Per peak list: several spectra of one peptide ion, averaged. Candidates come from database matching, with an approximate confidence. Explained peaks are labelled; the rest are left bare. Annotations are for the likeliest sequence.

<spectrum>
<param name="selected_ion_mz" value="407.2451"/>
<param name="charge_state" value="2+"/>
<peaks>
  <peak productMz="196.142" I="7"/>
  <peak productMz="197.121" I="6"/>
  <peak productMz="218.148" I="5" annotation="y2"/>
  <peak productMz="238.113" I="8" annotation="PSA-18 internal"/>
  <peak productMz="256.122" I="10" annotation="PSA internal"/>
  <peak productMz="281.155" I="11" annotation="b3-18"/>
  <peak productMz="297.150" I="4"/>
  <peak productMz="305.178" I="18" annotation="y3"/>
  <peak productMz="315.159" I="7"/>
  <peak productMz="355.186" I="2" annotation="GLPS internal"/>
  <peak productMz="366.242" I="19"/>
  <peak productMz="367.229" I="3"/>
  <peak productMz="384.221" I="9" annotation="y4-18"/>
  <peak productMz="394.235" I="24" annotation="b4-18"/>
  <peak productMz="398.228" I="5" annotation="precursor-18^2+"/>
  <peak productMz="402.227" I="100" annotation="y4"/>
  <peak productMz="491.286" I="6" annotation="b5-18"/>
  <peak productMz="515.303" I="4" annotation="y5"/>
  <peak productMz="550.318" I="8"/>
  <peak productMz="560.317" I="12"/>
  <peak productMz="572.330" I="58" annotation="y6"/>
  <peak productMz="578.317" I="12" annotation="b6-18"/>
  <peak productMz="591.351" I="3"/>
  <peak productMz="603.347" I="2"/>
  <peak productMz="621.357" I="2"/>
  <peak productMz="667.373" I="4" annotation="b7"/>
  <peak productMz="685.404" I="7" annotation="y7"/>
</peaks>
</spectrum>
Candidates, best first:
1) QIGLPSAK	0.99
Modifications: none
Monoisotopic mass: 812.4756 Da
Bond coverage: 7 of 7

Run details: The sample material stems from Zea mays. Fragmentation = CID.